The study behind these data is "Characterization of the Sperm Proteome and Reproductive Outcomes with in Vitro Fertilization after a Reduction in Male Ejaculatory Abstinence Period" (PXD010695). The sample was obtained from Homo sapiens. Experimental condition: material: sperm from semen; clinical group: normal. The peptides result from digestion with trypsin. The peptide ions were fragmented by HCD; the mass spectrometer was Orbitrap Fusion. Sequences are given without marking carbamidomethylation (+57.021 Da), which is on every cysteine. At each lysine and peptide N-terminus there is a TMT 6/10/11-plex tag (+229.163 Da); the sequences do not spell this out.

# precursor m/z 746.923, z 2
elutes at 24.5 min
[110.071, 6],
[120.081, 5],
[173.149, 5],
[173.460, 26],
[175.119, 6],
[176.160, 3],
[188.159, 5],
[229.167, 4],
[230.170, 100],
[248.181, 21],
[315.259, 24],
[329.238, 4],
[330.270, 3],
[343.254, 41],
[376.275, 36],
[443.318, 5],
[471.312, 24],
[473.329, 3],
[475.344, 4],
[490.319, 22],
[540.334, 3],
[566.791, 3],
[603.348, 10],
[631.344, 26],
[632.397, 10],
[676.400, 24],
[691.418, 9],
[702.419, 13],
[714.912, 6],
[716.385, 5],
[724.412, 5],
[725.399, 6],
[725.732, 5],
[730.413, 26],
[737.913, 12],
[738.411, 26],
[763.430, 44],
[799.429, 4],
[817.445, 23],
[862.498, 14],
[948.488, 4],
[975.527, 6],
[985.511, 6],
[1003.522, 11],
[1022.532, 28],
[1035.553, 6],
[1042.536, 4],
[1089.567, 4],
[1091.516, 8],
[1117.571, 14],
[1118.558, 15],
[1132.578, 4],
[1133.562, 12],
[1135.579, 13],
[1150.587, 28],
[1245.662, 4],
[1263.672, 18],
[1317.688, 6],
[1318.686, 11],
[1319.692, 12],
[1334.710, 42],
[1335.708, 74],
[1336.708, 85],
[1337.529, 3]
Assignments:
| m/z | ion |
|---|---|
| 376.275 | y1 +K |
| 490.319 | y2 +N |
| 676.400 | y3 +W |
| 763.430 | y4 +S |
| 862.498 | y5 +V |
| 1022.532 | y6 +C |
| 1150.587 | y7 +Q |
| 343.254 | b1 +L |
| 471.312 | b2 +Q |
| 631.344 | b3 +C |
| 730.413 | b4 +V |
| 817.445 | b5 +S |
| 1003.522 | b6 +W |
| 1117.571 | b7 +N |
| 1132.578 | y7-H2O |
| 1133.562 | y7-NH3 |
| 566.791 | y7-H2O(2+) |
| 799.429 | b5-H2O |
| 985.511 | b6-H2O |
| 315.259 | a1 |
| 443.318 | a2 |
| 603.348 | a3 |
| 702.419 | a4 |
| 975.527 | a6 |
| 1089.567 | a7 |
| 737.913 | precursor-H2O(2+) |
| 738.411 | precursor-NH3(2+) |
| 230.170 | tag ion |
Proposed peptides: {"LQCVSWNK": "99%"}
Mods: only the fixed ones
Formula: C61[13C]8H111N15[15N]2O17S
Bonds covered: 7 of 7
Organism: Homo sapiens